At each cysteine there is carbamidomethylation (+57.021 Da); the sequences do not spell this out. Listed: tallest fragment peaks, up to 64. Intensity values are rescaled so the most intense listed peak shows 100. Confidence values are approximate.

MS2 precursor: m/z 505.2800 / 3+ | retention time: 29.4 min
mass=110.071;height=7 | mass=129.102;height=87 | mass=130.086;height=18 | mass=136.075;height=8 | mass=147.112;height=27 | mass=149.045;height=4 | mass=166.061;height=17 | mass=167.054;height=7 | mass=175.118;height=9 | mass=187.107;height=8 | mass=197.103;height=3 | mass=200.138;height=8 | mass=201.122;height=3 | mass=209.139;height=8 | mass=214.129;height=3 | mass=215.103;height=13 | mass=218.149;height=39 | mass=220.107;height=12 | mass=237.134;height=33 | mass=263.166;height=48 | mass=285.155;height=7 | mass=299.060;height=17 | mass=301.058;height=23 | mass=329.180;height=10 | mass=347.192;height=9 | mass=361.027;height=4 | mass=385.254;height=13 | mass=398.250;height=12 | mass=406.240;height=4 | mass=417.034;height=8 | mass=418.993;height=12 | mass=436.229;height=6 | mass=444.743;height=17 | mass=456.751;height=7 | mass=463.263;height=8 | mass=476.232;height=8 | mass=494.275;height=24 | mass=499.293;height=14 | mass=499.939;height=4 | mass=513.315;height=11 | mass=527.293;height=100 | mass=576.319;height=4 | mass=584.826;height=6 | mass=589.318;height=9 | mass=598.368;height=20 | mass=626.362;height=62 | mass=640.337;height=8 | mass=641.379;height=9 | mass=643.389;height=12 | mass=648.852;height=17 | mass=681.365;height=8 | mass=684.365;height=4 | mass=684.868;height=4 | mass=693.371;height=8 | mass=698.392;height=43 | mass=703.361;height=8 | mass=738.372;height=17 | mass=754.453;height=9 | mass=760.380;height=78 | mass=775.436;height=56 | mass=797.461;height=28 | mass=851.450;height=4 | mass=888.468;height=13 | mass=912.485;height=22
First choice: GRLAEVKGNLEEAK
Probability correct: 99%
Chemical formula: C64H112N20O22
Precursor mass error: -5.2 ppm
Matched intensity: 55%
Backbone bonds with an ion: 11 of 13
Source protein: Tetratricopeptide repeat protein 7A (TTC7A, Q9ULT0)
Residues whose order the peaks leave open: G1-R2, L3-A4
Ions assigned:
| m/z | ion |
|---|---|
| 147.112 | y1 |
| 218.149 | y2 |
| 347.192 | y3 |
| 476.232 | y4 |
| 589.318 | y5 |
| 703.361 | y6 |
| 760.380 | y7 |
| 888.468 | y8 |
| 444.743 | y8^2 |
| 494.275 | y9^2 |
| 214.129 | b2 |
| 398.250 | b4 |
| 527.293 | b5 |
| 626.362 | b6 |
| 754.453 | b7 |
| 406.240 | b8^2 |
| 463.263 | b9^2 |
| 648.852 | b12^2 |
| 684.365 | b13^2 |
| 129.102 | y1-18 |
| 130.086 | y1-17 |
| 200.138 | y2-18 |
| 201.122 | y2-17 |
| 329.180 | y3-18 |
| 436.229 | y8-17^2 |
| 197.103 | b2-17 |
| 640.337 | b12-17^2 |
| 598.368 | a6 |
| 285.155 | internal GNL |
| 684.868 | b13^2 13C |

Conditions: Taxonomy: Homo sapiens. Digested with trypsin. Fragmentation = HCD.